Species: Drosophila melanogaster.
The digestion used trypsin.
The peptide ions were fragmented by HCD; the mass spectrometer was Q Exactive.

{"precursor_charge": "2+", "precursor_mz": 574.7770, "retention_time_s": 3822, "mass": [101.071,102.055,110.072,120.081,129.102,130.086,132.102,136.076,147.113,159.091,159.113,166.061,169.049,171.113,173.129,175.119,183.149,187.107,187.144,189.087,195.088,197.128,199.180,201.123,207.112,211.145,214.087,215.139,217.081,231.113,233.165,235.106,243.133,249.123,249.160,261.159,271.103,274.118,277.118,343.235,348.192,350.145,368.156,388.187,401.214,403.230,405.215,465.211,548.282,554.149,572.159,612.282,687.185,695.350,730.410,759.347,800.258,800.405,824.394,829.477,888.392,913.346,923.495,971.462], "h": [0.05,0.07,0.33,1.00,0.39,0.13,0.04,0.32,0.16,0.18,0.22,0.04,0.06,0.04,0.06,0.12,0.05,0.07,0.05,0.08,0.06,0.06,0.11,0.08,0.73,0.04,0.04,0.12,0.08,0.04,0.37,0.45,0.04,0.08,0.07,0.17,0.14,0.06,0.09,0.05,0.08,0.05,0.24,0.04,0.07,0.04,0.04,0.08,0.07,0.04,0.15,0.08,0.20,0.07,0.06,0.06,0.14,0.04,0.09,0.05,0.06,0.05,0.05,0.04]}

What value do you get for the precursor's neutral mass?
Neutral mass: 1147.539 Da; formula: (m/z − 1.00728) × 2.

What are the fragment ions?
102.055 imm E
120.081 imm F
129.102 y1-H2O
130.086 y1-NH3
147.113 y1
233.165 a2
261.159 b2
401.214 y4-CH4SO
465.211 y4
548.282 y5-CH4SO
612.282 y5
695.350 y6-CH4SO
759.347 y6
824.394 y7-CH4SO
888.392 b7
971.462 y8-CH4SO

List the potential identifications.
#1 IFEFFGM[+15.9949]NK, 99%

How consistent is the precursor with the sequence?
The mass error is +1.9 ppm, as the calculated m/z is 574.7759.

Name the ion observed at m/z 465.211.
Identity of m/z 465.211: y4 - the last 4 residues (GMNK), charge 1+.